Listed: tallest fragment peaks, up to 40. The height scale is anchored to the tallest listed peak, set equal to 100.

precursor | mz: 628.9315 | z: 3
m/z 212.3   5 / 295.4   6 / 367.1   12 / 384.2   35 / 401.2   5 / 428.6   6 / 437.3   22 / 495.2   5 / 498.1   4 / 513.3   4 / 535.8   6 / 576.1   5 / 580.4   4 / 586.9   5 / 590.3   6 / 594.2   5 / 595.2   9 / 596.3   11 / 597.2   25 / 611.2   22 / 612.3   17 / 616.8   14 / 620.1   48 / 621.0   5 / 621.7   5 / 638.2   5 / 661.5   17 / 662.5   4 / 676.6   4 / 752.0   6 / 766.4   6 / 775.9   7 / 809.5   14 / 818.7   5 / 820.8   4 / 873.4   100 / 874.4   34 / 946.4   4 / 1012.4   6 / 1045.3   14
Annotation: 401.2 (y3-18), 437.3 (y8^2+), 580.4 (y11^2+), 590.3 (y5), 611.2 (b6-18), 620.1 (y12-18^2+ or y12-17^2+), 661.5 (y6), 662.5 (y6 isotope), 873.4 (y8), 874.4 (y8 isotope), 1012.4 (b10), 1045.3 (y10)
Peptide matches:
1) DVENGNPNGDPDAGNM(ox)PR | fairly confident
Mods: oxidation on M16; Share of listed intensity explained: 54%; Bond coverage: 5 of 17; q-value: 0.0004

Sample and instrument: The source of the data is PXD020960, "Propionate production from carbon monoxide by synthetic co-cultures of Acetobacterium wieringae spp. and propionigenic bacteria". The study covers Acetobacterium wieringae and Anaerotignum neopropionicum DSM 3847. Sample conditions: strain: Acetobacterium wieringae strain JM + Anaerotignum neopropionicum DSM 3847; material: cell pellet; treatment: carbon monoxide with 20 mM acetate; medium: basal medium with 1 mM formate, 0.1 g/L yeast extract, 20 mM acetate, CO/N2/CO2 (50:30:20) headspace; time: day 4; extract: SDS lysate, in-gel trypsin digest; fraction: gel slice 2. Digested with trypsin. The fragmentation method was CID, and the measurements were made on LTQ Orbitrap. Fragment masses are of low resolution, good to about 0.5 m/z.